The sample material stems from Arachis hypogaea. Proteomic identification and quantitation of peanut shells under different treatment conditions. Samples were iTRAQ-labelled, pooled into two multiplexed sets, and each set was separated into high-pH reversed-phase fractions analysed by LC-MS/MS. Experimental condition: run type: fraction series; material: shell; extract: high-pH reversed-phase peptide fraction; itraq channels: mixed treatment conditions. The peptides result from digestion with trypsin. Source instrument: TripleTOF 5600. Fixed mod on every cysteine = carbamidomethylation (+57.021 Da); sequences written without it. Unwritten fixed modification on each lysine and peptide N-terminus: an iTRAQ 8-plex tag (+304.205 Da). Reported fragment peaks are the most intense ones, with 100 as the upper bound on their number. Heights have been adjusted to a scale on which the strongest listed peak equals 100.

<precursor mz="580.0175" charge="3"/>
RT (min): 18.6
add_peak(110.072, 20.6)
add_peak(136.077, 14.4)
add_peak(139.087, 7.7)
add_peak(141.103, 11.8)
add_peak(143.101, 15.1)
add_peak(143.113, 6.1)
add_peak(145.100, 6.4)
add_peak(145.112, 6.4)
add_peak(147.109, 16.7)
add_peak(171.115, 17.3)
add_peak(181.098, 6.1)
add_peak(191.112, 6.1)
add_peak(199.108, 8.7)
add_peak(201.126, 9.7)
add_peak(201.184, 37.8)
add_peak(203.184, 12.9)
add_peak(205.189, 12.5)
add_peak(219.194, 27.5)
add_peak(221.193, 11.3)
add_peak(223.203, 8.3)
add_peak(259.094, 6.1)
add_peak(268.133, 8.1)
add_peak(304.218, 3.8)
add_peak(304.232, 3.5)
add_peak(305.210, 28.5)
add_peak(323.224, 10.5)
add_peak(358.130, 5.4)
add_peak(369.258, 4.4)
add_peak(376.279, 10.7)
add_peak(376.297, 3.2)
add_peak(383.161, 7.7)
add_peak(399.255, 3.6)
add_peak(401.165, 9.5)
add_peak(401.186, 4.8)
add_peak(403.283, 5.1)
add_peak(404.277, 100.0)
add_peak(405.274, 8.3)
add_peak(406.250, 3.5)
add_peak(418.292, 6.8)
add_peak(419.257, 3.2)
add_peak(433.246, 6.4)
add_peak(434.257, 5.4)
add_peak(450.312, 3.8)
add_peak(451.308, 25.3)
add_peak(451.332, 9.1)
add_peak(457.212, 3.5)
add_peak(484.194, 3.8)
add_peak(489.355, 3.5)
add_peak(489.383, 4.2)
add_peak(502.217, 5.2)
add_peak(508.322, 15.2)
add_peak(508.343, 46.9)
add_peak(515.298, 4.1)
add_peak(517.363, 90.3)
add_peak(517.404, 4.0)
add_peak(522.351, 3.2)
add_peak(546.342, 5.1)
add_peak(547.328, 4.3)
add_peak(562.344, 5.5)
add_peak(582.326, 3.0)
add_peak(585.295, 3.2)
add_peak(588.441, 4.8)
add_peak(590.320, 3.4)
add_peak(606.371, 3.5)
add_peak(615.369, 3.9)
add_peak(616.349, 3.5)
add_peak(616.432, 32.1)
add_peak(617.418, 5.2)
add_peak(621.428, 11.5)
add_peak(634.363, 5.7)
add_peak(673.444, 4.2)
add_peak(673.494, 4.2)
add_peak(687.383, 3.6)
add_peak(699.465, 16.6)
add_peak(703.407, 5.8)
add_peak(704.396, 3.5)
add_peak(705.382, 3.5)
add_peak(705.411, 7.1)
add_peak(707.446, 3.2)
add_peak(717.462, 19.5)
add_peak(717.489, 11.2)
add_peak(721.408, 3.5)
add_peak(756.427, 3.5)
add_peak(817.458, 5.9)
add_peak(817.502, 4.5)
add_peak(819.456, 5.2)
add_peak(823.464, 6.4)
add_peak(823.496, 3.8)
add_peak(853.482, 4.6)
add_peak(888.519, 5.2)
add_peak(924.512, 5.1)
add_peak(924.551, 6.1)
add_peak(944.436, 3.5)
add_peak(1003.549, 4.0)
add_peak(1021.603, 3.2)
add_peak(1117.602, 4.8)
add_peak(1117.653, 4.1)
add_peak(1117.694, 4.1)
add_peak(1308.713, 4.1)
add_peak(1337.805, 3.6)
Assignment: VLVTPTSDLGK 99%
Matched intensity: 35%; From protein: 26S proteasome non-ATPase regulatory subunit 4 homolog (Ahy_A01g003961, A0A445EUE2); Position in protein: 61-71; Protein's organism: Arachis hypogaea; Order taken from the database: S7-D8, G10-K11
Interpreted peaks: 508.343 is y2; 621.428 is y3; 823.496 is y5; 924.551 is y6; 1021.603 is y7; 404.277 is b1; 517.363 is b2; 616.432 is b3; 717.489 is b4; 1117.653 is b8; 699.465 is b4-H2O; 376.279 is a1; 489.383 is a2; 588.441 is a3